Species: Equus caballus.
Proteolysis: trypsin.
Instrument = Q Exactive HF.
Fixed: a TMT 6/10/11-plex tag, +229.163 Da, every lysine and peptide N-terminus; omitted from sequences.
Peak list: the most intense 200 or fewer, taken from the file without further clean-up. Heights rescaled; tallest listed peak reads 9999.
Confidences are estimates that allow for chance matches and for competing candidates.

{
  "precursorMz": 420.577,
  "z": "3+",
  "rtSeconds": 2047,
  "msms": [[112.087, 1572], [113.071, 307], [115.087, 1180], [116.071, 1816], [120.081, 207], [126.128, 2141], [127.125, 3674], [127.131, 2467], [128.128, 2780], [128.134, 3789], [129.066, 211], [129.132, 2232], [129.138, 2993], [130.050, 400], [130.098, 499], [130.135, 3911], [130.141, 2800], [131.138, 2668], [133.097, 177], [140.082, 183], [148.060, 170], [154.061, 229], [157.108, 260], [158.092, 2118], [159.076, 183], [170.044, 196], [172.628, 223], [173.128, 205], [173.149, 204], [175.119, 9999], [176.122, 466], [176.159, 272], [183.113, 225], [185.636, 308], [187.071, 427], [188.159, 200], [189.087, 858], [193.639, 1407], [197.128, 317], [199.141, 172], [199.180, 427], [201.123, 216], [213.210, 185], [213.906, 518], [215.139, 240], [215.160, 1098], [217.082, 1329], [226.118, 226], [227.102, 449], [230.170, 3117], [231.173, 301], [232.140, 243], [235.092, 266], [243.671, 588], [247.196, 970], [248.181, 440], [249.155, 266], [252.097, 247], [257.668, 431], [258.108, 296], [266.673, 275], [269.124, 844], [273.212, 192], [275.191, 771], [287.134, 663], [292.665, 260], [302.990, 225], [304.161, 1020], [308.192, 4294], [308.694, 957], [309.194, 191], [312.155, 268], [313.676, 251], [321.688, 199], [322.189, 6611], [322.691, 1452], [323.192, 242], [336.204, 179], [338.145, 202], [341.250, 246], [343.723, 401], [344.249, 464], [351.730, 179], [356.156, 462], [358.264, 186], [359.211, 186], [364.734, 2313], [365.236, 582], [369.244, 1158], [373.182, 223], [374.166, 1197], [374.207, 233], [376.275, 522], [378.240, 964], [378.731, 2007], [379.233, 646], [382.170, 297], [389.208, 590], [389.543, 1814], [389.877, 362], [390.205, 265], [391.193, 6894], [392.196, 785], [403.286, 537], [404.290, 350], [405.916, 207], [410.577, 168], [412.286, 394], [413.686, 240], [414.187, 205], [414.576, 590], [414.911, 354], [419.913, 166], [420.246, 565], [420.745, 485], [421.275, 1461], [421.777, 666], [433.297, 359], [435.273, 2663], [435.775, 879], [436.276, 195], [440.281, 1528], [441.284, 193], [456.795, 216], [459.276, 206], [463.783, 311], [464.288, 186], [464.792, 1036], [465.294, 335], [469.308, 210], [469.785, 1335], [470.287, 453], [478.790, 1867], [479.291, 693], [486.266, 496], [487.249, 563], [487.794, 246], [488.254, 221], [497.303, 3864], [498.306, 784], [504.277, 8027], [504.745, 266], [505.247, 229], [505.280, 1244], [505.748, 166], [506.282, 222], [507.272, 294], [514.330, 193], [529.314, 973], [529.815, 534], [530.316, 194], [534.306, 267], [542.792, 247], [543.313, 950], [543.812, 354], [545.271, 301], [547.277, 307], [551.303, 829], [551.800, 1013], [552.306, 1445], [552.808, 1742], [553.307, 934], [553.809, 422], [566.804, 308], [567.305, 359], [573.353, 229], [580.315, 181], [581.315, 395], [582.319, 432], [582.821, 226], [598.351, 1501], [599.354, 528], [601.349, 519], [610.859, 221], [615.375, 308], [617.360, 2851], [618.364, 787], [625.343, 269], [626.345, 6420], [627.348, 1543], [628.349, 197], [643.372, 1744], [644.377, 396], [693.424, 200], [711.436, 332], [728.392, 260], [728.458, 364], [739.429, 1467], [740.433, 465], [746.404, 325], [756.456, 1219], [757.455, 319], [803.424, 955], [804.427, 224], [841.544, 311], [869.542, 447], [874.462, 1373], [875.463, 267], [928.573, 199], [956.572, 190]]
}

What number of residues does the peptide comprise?
The peptide is 9 residues long.

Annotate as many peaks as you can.
112.087 is imm(R-NH3), 126.128 is tag reporter, 127.125 is tag reporter, 127.131 is tag reporter, 128.128 is tag reporter, 128.134 is tag reporter, 129.066 is int. AG, 129.132 is tag reporter, 129.138 is tag reporter, 130.135 is tag reporter, 130.141 is tag reporter, 131.138 is tag reporter, 157.108 is y1-H2O, 158.092 is y1-NH3, 159.076 is int. GE-CO, 173.128 is int. LS-CO, 175.119 is y1, 176.122 is y1 M+1, 183.113 is int. LS-H2O, 187.071 is int. GE, 189.087 is int. SE-CO, 193.639 is b1 2+, 201.123 is int. LS, 217.082 is int. SE, 230.170 is whole tag, 231.173 is whole tag M+1, 249.155 is b3-NH3 2+, 257.668 is b3 2+, 258.108 is int. AGE, 287.134 is y2-NH3, 304.161 is y2, 313.676 is b4-NH3 2+, 322.189 is b4 2+, 322.691 is b4 2+ M+1, 323.192 is b4 2+ M+2, 373.182 is y3-H2O, 374.166 is y3-NH3, 378.731 is b5 2+, 379.233 is b5 2+ M+1, 391.193 is y3, 392.196 is y3 M+1, 414.576 is p-H2O 3+, 414.911 is p-H2O 3+ M+1, 435.273 is b6 2+, 435.775 is b6 2+ M+1, 436.276 is b6 2+ M+2, 440.281 is b2-NH3, 441.284 is b2-NH3 M+1, 469.785 is b7-H2O 2+, 470.287 is b7-H2O 2+ M+1, 478.790 is b7 2+, 479.291 is b7 2+ M+1, 486.266 is y4-H2O, 487.249 is y4-NH3, 488.254 is y4-NH3 M+1, 497.303 is b3-NH3, 498.306 is b3-NH3 M+1, 504.277 is y4, 505.280 is y4 M+1, 506.282 is y4 M+2, 514.330 is b3, 534.306 is b8-H2O 2+, 543.313 is b8 2+, 543.812 is b8 2+ M+1, 615.375 is a4, 617.360 is y5, 618.364 is y5 M+1, 626.345 is b4-NH3, 627.348 is b4-NH3 M+1, 628.349 is b4-NH3 M+2, 643.372 is b4, 644.377 is b4 M+1, 728.392 is y6-H2O, 728.458 is a5, 739.429 is b5-NH3, 740.433 is b5-NH3 M+1, 746.404 is y6, 756.456 is b5, 757.455 is b5 M+1, 803.424 is y7, 804.427 is y7 M+1, 841.544 is a6, 869.542 is b6, 874.462 is y8, 875.463 is y8 M+1, 928.573 is a7, 956.572 is b7

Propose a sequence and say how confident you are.
RAGEILSER (confident, 99%)

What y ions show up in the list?
y1, y2, y3, y4, y5, y6, y7 and y8.